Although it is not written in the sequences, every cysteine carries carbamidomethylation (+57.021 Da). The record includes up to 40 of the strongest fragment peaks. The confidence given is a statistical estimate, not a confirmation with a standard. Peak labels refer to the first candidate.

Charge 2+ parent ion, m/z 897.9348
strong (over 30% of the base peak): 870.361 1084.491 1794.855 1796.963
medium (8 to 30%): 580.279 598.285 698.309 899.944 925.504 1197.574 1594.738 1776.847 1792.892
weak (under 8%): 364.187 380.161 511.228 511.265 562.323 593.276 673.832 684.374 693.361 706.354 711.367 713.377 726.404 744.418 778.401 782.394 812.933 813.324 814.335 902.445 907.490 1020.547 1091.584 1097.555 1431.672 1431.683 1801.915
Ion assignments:
y6 698.309
y8 +GD 870.361
y9 +K(+86.04) 1084.491
y10 +I 1197.574
y12 +SF 1431.672
y13 +Y 1594.738
b3 +SLY 364.187
b5 +SF 598.285
b6 +I 711.367
b7 +K(+86.04) 925.504
b9 +GD 1097.555
b5-H2O 580.279
b6-H2O 693.361
b7-H2O 907.490
parent 1794.855
SFIK(+86.04) internal 562.323
Peptide call: SLYSFIK(+86.04)GDTSGDYR
Chance of being right: 0.90
Elemental formula: C80H119N19O28 | Mass error: +4.4 ppm | Backbone bonds with an ion: 6 of 14 | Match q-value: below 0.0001 | Stretches of unproven order: S1-L2, S4-F5, G8-D9, T10-R15

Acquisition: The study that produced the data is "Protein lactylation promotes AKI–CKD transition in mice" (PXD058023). The sample under study is from Mus musculus. Conditions of this sample: material: kidney. Proteolytic enzyme: trypsin. The spectra were recorded on timsTOF Pro. Fragment peaks have been charge-reduced to 1+ wherever their charge could be determined.